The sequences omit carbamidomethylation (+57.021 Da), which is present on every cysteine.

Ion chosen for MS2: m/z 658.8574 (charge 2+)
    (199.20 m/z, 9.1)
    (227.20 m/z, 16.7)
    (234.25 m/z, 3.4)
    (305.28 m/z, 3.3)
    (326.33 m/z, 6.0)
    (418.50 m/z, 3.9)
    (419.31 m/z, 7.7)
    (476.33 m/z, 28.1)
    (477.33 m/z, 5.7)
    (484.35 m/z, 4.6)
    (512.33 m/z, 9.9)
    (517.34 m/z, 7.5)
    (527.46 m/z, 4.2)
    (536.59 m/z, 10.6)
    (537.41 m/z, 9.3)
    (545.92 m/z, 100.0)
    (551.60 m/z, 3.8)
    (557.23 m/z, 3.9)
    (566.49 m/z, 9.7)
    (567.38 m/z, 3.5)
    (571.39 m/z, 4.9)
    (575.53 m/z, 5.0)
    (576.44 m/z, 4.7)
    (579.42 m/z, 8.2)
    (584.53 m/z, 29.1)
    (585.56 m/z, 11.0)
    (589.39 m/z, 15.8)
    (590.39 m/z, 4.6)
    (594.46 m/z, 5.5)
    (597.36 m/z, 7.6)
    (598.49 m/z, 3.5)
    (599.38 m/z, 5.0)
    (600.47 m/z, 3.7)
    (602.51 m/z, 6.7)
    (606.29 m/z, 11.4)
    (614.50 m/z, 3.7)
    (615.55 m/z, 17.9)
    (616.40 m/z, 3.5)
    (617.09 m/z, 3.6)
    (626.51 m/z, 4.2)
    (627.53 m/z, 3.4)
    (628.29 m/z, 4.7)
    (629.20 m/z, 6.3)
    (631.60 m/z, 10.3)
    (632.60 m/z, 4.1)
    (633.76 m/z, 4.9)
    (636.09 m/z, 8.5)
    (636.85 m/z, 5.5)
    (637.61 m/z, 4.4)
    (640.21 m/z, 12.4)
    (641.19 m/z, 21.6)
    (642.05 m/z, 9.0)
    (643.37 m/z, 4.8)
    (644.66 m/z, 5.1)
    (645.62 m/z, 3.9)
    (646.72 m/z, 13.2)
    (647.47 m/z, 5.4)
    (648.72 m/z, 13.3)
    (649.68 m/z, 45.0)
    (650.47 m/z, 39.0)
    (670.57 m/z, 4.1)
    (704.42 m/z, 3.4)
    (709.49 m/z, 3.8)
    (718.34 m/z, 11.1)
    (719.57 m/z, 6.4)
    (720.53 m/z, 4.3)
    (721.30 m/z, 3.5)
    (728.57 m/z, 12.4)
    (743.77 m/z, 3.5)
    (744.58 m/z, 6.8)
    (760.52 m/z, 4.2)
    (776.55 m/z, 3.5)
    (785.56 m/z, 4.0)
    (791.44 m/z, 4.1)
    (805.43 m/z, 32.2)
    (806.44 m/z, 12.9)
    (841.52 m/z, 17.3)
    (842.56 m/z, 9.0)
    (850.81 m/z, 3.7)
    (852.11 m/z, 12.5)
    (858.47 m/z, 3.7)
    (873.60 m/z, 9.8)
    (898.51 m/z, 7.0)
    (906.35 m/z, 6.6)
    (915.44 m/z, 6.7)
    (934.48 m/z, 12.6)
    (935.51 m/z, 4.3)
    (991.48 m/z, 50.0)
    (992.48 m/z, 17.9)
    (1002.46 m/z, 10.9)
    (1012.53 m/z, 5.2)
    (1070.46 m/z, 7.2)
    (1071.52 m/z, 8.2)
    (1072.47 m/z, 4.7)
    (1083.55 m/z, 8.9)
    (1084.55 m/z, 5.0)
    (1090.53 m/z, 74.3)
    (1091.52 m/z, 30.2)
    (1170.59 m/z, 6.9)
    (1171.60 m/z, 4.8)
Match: IIVGESELGNASK (prob. 0.99)
Modified residues: none; Explained intensity: 53%; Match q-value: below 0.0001
Peak annotations: 545.92 (y11++); 1090.53 (y11); 991.48 (y10); 649.68 (prec-H2O++); 805.43 (y8); 1091.52 (y11 M+1); 476.33 (y5); 992.48 (y10 M+1); 841.52 (b8); 227.20 (b2); 589.39 (y6); 806.44 (y8 M+1); 934.48 (y9); 718.34 (y7); 512.33 (b5); 199.20 (a2); 842.56 (b8 M+1); 1083.55 (b11); 419.31 (y4); 898.51 (b9); 1170.59 (b12); 326.33 (b3); 477.33 (y5 M+1); 1012.53 (b10); 1084.55 (b11 M+1); 599.38 (b6); 1171.60 (b12 M+1); 590.39 (y6 M+1); 484.35 (a5); 935.51 (y9 M+1); 234.25 (y2); 305.28 (y3)

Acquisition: Sample from Magallana gigas. Sample details: material: gill mitochondria; extract: phosphoprotein-enriched mitochondrial proteins. Proteins were digested with trypsin. Low-resolution MS/MS; allow 0.5 m/z on fragment masses.